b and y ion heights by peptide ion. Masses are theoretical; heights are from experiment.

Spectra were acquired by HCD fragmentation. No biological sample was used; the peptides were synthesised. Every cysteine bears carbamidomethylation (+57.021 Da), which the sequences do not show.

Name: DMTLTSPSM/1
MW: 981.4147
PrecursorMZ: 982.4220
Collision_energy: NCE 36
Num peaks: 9
150.058 5 y1
237.090 29 y2
247.075 32 b2
334.143 100 y3
348.122 59 b3
421.175 27 y4
461.206 7 b4
562.254 7 b5
649.286 2 b6

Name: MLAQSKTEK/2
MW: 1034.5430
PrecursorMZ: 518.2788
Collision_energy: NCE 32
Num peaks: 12
147.113 17 y1
245.132 33 b2
276.155 13 y2
316.169 9 b3
377.203 5 y3
396.217 24 y7^2
452.759 19 y8^2
592.330 24 y5
720.389 20 y6
791.426 100 y7
889.445 4 b8
904.510 21 y8

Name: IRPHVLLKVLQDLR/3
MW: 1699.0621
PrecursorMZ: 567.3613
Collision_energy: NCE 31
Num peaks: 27
175.119 28 y1
252.656 5 b4^2
270.192 9 b2
288.203 100 y2
302.190 26 b5^2
358.732 33 b6^2
403.230 7 y3
415.274 14 b7^2
436.272 16 y7^2
479.321 21 b8^2
492.814 5 y8^2
504.304 21 b4
528.856 40 b9^2
531.289 23 y4
549.356 5 y9^2
585.398 12 b10^2
603.373 19 b5
644.373 51 y5
649.427 2 b11^2
706.940 53 b12^2
715.946 9 y12^2
716.457 33 b6
743.441 53 y6
829.541 33 b7
871.536 28 y7
957.636 7 b8
984.620 12 y8

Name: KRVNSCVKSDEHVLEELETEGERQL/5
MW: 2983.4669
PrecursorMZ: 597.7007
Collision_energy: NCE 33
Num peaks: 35
132.102 12 y1
260.160 2 y2
285.203 1 b2
301.666 4 y5^2
366.188 3 y6^2
373.192 5 b6^2
416.262 15 y3
416.712 8 y7^2
422.727 5 b7^2
480.905 46 b12^3
481.233 32 y8^2
486.774 6 b8^2
513.928 37 b13^3
530.290 2 b9^2
545.304 11 y4
551.623 22 b14^3
587.803 12 b10^2
594.637 54 b15^3
602.326 92 y5
637.651 100 b16^3
652.325 5 b11^2
675.346 17 b17^3
714.350 4 y18^3
718.360 8 b18^3
720.854 25 b12^2
731.368 21 y6
752.043 1 b19^3
770.388 21 b13^2
826.930 8 b14^2
832.416 15 y7
844.446 3 b7
891.452 7 b15^2
955.973 18 b16^2
961.458 1 y8
1012.515 5 b17^2

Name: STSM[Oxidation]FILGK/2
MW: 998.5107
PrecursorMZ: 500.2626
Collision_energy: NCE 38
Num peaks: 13
147.113 35 y1
189.087 31 b2
204.134 100 y2
276.119 2 b3
317.218 91 y3
362.707 1 y6^2
406.223 1 y7^2
423.154 4 b4
430.302 28 y4
570.223 2 b5
577.371 43 y5
724.406 12 y6
811.438 18 y7